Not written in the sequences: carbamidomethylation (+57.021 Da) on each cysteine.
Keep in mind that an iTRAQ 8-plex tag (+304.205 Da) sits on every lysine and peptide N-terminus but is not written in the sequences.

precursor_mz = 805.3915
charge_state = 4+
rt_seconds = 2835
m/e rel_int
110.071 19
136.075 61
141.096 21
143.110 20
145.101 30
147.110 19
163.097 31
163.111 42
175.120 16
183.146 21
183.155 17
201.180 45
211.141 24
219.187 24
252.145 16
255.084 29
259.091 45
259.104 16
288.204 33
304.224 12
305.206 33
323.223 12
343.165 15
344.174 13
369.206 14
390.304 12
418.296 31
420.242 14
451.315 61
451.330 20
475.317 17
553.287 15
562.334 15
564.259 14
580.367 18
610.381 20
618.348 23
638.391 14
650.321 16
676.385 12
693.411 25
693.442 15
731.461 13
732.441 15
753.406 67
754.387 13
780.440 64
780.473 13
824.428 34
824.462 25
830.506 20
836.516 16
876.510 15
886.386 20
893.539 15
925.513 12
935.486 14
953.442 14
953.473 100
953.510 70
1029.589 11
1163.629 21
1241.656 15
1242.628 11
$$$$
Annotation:
y1	451.315
y3	693.411
y4	780.440
y5	893.539
b1	418.296
b2	475.317
b3	638.391
b4	753.406
b5	824.462
b6	953.473
b8	1163.629
y2-NH3	562.334
y3-NH3	676.385
y5-NH3	876.510
b6-H2O	935.486
a1	390.304
a3	610.381
int. LND	343.165
imm Y	136.075
Candidate: LGYDAEPLLNDMSDEGSTLISNQK, 0.90
Formula: C124[13C]14H224N34[15N]2O49S; Explained intensity: 38%; Bond coverage: 11 of 23; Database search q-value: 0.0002; From protein: SSD domain-containing protein (Ahy_A03g010115, A0A445DLN9); Taxon: Arachis hypogaea

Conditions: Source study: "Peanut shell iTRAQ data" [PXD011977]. Organism(s): Arachis hypogaea. Recorded for this sample: run type: fraction series; material: shell; extract: high-pH reversed-phase peptide fraction; itraq channels: mixed treatment conditions. Digestion was done with trypsin. Instrument for these spectra: TripleTOF 5600.